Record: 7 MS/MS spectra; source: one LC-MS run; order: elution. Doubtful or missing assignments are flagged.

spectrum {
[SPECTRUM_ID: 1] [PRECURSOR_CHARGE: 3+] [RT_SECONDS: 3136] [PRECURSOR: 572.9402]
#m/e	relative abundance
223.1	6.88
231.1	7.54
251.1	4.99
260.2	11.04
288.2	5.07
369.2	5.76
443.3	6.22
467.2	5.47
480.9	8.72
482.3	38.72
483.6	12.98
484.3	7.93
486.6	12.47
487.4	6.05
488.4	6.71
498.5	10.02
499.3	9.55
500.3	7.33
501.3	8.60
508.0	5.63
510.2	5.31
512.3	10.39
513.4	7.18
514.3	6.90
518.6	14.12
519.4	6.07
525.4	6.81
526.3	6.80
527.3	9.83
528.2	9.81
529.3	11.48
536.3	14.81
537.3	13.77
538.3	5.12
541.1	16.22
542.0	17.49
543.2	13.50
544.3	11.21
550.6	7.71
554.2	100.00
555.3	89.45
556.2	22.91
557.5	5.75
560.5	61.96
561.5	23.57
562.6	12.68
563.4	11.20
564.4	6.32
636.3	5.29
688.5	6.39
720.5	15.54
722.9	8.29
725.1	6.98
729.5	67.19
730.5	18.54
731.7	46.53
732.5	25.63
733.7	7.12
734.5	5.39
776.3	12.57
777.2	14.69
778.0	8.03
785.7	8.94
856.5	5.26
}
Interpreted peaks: {"260.2": "y2 +IK", "251.1": "b2 +YS", "636.3": "b5 +QKE", "729.5": "b11++", "501.3": "y4-NH3", "720.5": "b11-H2O++", "223.1": "a2"}
Ranking:
* YSQKEDRYEEEIK: 75%

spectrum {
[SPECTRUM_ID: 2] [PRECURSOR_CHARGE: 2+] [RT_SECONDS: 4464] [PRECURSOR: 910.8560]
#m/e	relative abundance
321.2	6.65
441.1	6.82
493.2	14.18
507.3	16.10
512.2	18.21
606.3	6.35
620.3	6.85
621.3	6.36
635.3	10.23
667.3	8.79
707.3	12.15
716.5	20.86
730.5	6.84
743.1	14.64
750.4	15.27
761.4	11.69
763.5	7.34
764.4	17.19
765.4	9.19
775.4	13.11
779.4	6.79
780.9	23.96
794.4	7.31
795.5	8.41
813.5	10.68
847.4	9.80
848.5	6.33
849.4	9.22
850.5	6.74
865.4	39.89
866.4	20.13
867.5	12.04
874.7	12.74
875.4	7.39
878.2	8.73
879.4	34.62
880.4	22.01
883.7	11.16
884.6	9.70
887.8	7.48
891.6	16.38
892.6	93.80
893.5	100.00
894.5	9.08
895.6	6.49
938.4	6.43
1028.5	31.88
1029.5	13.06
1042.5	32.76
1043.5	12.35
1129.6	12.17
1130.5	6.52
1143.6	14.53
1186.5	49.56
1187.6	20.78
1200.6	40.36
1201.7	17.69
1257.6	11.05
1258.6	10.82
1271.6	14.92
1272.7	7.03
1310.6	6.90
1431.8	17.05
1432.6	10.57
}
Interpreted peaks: {"321.2": "y2 +C[Propionamide]K", "507.3": "y4 +DA", "620.3": "y5 +I", "707.3": "y6 +S", "764.4": "y7 +G", "879.4": "y8 +D", "1042.5": "y9 +Y", "1143.6": "y10 +T", "1200.6": "y11 +G", "1271.6": "y12 +A", "1431.8": "y13 +C[Carbamidomethyl]", "716.5": "y13++", "780.9": "y14++ +E", "779.4": "b7", "761.4": "b7-H2O", "765.4": "y7 isotope", "880.4": "y8 isotope", "1043.5": "y9 isotope", "1201.7": "y11 isotope", "1272.7": "y12 isotope", "1432.6": "y13 isotope"}
Ranking:
* EMEC[Carbamidomethyl]AGTYDGSIDAC[Propionamide]K: 70%

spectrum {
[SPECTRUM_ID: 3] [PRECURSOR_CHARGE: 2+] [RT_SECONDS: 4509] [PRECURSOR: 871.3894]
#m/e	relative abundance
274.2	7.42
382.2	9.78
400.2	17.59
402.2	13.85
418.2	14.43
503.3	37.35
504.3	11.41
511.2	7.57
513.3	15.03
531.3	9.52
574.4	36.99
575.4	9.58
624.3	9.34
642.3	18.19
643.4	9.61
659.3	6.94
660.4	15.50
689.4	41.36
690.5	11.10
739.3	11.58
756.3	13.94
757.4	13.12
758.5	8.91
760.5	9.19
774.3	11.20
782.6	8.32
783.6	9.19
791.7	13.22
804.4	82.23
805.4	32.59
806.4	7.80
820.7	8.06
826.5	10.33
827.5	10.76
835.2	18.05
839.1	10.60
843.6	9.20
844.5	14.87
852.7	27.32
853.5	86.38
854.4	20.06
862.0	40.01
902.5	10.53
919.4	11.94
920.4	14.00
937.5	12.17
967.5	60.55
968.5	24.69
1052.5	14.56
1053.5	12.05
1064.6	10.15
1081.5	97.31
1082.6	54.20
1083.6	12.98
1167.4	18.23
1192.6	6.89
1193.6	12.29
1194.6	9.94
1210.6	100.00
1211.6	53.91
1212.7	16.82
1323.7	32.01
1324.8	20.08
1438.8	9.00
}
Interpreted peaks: {"937.5": "y7", "1052.5": "y8 +D", "503.3": "b5", "689.4": "b7 +VS", "804.4": "b8 +D", "1193.6": "b11 +EEM", "531.3": "y4-NH3", "919.4": "y7-H2O", "920.4": "y7-NH3", "574.4": "a6", "862.0": "precursor-H2O++", "504.3": "b5 isotope", "690.5": "b7 isotope", "805.4": "b8 isotope", "1053.5": "y8 isotope", "1194.6": "b11 isotope"}
Ranking:
* MARGSVSDEEMMELR with an M+1 precursor: 95%
PTMs: none | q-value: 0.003

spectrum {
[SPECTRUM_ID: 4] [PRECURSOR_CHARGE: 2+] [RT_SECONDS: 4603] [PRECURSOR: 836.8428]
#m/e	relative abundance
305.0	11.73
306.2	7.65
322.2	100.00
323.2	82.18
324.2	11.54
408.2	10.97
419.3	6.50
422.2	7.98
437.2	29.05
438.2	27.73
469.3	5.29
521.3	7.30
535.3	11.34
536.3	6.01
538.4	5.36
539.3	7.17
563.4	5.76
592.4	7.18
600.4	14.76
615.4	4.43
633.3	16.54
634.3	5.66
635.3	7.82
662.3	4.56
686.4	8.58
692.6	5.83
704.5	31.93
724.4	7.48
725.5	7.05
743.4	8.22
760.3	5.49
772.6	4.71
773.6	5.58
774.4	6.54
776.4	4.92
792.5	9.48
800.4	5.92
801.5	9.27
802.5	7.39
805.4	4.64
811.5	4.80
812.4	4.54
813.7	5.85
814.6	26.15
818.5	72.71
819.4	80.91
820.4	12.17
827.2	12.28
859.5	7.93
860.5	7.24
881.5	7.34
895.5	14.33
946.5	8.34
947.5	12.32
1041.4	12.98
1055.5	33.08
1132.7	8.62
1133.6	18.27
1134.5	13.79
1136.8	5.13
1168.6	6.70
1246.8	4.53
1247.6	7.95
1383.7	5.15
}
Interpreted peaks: {"408.2": "y3 +TC[Carbamidomethyl]K", "521.3": "y4 +L", "592.4": "y5 +A", "881.5": "y7 +C[Carbamidomethyl]E", "1055.5": "y8 +C[Propionamide]", "1168.6": "y9 +L", "1383.7": "y11 +TN", "692.6": "y11++", "772.6": "y12++ +C[Carbamidomethyl]", "792.5": "b6", "600.4": "b5-H2O", "774.4": "b6-H2O", "1247.6": "b10-H2O"}
Ranking:
* EC[Carbamidomethyl]TNLC[Propionamide]C[Carbamidomethyl]EALTC[Carbamidomethyl]K: 75%

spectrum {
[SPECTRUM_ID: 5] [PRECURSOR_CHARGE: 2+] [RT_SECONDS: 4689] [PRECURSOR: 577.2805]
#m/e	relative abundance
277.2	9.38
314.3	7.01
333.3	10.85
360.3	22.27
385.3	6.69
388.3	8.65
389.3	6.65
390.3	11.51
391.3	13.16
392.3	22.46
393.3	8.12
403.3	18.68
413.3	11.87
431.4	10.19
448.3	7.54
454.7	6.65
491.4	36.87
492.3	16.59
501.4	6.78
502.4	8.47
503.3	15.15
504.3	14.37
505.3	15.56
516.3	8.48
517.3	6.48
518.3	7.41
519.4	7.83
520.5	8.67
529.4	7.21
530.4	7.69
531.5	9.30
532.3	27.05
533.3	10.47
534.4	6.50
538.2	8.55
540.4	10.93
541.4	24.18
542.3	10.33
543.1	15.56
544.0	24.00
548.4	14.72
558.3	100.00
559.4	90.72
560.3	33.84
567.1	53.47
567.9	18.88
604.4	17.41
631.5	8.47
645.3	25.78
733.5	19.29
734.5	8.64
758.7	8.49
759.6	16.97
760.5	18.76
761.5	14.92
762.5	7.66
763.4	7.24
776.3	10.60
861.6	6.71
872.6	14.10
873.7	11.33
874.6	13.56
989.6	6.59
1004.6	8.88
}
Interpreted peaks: {"360.3": "y3 +NVK", "491.4": "y4 +M", "604.4": "y5 +L", "733.5": "y6 +E", "861.6": "y7 +Q", "431.4": "y7++", "403.3": "b3-H2O", "532.3": "b4-H2O", "645.3": "b5-H2O", "776.3": "b6-H2O", "989.6": "b8-H2O", "492.3": "y4 isotope", "734.5": "y6 isotope"}
Ranking:
* EYQELMNVK: 90%
PTMs: none

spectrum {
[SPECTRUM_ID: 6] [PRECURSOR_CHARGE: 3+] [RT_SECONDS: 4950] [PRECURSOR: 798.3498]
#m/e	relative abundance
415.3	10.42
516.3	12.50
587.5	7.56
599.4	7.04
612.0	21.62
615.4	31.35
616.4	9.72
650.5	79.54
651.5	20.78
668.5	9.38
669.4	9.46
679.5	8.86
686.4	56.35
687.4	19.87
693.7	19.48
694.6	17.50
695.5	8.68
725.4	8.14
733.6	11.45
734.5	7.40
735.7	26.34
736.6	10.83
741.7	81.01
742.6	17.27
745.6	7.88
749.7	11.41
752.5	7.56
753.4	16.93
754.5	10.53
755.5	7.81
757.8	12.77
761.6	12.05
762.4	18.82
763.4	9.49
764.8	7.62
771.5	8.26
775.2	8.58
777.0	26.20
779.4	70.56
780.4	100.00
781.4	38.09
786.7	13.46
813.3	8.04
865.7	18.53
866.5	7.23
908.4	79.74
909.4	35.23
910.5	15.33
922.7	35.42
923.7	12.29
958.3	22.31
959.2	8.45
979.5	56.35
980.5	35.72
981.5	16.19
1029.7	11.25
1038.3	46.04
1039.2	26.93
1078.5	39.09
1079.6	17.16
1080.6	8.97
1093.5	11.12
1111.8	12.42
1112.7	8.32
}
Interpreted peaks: {"650.5": "y10++", "693.7": "y11++ +S", "757.8": "y12++ +Q", "865.7": "y14++ +SQ", "922.7": "y15++ +N[Deamidated]", "1038.3": "y17++ +C[Carbamidomethyl]A", "741.7": "y18+++ +M[Oxidation]", "779.4": "y19+++ +L"}
Ranking:
* GLM[Oxidation]C[Carbamidomethyl]AN[Deamidated]SQQSPPLC[Carbamidomethyl]HDYELR: 40%
* GLM[Oxidation]C[Carbamidomethyl]ANSQ[Deamidated]QSPPLC[Carbamidomethyl]HDYELR: 25%
* GLM[Oxidation]C[Carbamidomethyl]ANSQQSPPLC[Carbamidomethyl]HDYELR with an M+1 precursor: 15%
* GLM[Oxidation]C[Carbamidomethyl]ANSQQ[Deamidated]SPPLC[Carbamidomethyl]HDYELR: 5%

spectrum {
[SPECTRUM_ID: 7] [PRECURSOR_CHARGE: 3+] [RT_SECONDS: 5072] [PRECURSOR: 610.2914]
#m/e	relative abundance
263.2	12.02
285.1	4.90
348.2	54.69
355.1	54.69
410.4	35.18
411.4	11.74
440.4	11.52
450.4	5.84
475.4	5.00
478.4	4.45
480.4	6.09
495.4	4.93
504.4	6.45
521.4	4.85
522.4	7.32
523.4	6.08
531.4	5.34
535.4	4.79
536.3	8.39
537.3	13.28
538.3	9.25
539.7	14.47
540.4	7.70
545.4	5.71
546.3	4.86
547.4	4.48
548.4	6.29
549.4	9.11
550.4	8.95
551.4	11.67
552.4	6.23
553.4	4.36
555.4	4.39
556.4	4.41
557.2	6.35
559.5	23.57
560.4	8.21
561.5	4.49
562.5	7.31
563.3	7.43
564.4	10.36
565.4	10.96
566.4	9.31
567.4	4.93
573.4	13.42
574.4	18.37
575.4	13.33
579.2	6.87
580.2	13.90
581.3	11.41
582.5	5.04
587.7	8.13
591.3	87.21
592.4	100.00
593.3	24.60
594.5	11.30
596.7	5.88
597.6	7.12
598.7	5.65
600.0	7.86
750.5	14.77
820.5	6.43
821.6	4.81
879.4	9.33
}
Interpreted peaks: {"480.4": "y4", "551.4": "y5 +A", "750.5": "y7 +AQ", "440.4": "y8++ +E", "504.4": "y9++ +Q", "450.4": "b5", "348.2": "y3-NH3", "879.4": "y8 or y16++"}
Ranking:
* AHAAVWN[Deamidated]AQEAQADFAK: 50%
* AHAAVWNAQEAQ[Deamidated]ADFAK: 25%
* AHAAVWNAQ[Deamidated]EAQADFAK: 10%
* AHAAVWNAQEAQADFAK with an M+1 precursor: 5%

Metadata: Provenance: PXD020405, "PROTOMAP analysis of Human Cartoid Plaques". Species: Homo sapiens. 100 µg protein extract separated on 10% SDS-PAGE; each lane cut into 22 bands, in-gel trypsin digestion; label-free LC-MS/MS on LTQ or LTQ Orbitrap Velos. Experimental condition: material: carotid atherosclerotic plaque tissue; clinical group: carotid atherosclerosis; method: SDS-PAGE in-gel tryptic digest, label-free LC-MS/MS; fraction: gel band 15. Proteins were cut into peptides with trypsin. Fragmentation: CID. Expect fragment mass errors of up to 0.5 m/z.